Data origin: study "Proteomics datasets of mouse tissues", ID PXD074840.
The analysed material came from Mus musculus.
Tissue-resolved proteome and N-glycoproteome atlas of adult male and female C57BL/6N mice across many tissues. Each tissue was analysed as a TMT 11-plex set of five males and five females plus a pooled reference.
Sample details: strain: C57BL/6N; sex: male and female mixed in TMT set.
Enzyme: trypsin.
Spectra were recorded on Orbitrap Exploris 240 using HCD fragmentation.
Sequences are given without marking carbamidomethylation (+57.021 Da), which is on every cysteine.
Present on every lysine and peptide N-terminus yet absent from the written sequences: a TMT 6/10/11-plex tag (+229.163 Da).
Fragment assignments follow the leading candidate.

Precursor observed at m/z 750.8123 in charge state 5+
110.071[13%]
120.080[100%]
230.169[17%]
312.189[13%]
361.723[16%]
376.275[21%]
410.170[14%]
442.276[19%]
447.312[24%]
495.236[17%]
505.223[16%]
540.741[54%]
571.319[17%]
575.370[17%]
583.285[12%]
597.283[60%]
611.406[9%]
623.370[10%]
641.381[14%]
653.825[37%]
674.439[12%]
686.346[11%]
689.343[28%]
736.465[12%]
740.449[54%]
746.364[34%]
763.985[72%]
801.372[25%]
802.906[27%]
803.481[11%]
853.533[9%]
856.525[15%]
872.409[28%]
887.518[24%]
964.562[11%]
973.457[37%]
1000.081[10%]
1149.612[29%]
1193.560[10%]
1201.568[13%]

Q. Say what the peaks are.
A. 376.275 -> y1; 447.312 -> y2; 575.370 -> y3; 674.439 -> y4; 803.481 -> y5; 763.985 -> y10++; 856.525 -> y12++; 964.562 -> y14++; 1000.081 -> y15++; 505.223 -> b6++; 540.741 -> b7++; 1193.560 -> b8; 597.283 -> b8++; 653.825 -> b9++; 689.343 -> b10++; 746.364 -> b11++; 802.906 -> b12++; 611.406 -> internal-PGKV; 853.533 -> internal-PGKVIE; 110.071 -> imm. H; 120.080 -> imm. F; 230.169 -> intact tag

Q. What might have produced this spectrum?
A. YHDFGCALLANLFASEGQPGKVIEVQAK [almost certain, 99%]

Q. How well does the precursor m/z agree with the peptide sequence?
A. Theoretical m/z = 750.8117, thus error = +0.8 ppm.

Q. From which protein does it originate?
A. Ester hydrolase C11orf54 homolog (Q91V76), residues 149 to 176 (not unique: other genes encoding it, 1).

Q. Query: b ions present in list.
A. b6, b7, b8, b9, b10, b11 and b12.